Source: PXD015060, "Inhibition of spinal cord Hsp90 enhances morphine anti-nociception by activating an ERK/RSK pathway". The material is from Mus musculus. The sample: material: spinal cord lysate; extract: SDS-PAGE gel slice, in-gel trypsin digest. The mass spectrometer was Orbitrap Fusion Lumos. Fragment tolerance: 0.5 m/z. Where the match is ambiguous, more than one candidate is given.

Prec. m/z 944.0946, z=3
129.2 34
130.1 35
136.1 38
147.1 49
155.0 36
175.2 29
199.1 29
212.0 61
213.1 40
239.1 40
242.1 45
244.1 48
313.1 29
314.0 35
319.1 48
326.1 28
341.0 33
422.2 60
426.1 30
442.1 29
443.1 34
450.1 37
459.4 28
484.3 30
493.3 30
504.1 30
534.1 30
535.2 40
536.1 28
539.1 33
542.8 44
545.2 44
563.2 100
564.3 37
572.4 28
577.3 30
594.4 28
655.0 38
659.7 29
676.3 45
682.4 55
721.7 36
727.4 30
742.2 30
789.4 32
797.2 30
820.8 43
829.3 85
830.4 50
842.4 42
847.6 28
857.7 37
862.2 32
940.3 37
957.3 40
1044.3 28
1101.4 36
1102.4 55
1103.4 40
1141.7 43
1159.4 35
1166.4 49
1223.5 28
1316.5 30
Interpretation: HTGPGILS[+79.9663]M[+15.9949]ANAGPNTNGSQFFICTAK
How sure: favoured
Next best: HTGPGILSM[+15.9949]ANAGPNT[+79.9663]NGSQFFICTAK [outside chance]
The fragments leave the site open.
Neutral mass: 2829.262 Da
Identified fragments for the first candidate: y1 (147.1), y3 (319.1), y4 (422.2), y5 (535.2), y6 (682.4), y7 (829.3), y8 (957.3), y9 (1044.3), y10 (1101.4), y12 (1316.5), b2 (239.1), b5 (450.1), b6 (563.2), b7 (676.3), b6 13C (564.3), y7 13C (830.4)